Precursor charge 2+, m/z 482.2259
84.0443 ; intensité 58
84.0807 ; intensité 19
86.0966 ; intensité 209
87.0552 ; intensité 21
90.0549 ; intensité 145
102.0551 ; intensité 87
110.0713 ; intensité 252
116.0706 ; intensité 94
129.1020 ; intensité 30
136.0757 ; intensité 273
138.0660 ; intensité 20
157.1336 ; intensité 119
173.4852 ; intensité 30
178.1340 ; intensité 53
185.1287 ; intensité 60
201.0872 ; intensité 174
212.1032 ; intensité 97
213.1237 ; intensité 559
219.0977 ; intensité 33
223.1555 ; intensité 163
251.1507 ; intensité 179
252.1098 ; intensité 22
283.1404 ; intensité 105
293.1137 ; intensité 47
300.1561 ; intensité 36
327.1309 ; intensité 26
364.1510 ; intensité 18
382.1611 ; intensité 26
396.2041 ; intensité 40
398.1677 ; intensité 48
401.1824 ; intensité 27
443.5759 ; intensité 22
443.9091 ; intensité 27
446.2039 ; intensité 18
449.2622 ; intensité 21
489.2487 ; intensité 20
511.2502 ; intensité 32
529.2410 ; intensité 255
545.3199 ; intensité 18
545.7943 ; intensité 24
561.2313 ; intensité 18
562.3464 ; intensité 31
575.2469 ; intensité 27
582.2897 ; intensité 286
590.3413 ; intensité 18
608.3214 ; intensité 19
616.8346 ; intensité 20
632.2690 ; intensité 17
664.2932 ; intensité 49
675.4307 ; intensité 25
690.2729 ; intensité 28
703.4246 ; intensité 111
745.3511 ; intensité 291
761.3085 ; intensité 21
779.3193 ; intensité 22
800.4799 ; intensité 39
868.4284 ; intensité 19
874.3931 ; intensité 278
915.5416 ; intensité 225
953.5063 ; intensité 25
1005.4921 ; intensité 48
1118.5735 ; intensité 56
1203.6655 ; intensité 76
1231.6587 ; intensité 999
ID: ALDPNAYEA
Probability: 99%
Chemical formula: C42H62N10O16; Monoisotopic mass: 962.4345 Da; Explained intensity: 39%; Cleavages seen: 6 of 8; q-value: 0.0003; Protein: DNA ligase 3 (LIG3, P49916); Position in protein: 432-440; Precursor neutral mass: 962.437 Da
Marked peaks: imm(E-H2O) (84.0443), imm(L/I) (86.0966), imm(N) (87.0552), y1 (90.0549), imm(E) (102.0551), imm(Y) (136.0757), a2 (157.1336), b2 (185.1287), y2-H2O (201.0872), y2 (219.0977), internal PNA (283.1404), b3 (300.1561), internal DPN (327.1309), y3-H2O (364.1510), y3 (382.1611), internal DPNA (398.1677), internal PNAY (446.2039), b5 (511.2502), internal PNAYE (575.2469), b6 (582.2897), y6 (664.2932), b7 (745.3511), y7-H2O (761.3085), y7 (779.3193), b8 (874.3931)

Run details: Taxonomy: Homo sapiens. HLA-I complexes from SK-N-MC/HLA-A*02:01 cells were immunoprecipitated (bb7.2 then w6/32) and acid-eluted. Peptides were fractionated on monolithic C18 RP-HPLC into pools, then analysed label-free on an Orbitrap Fusion. The peptides were not produced by a protease digestion step. Measurements were performed with Orbitrap Fusion as the instrument.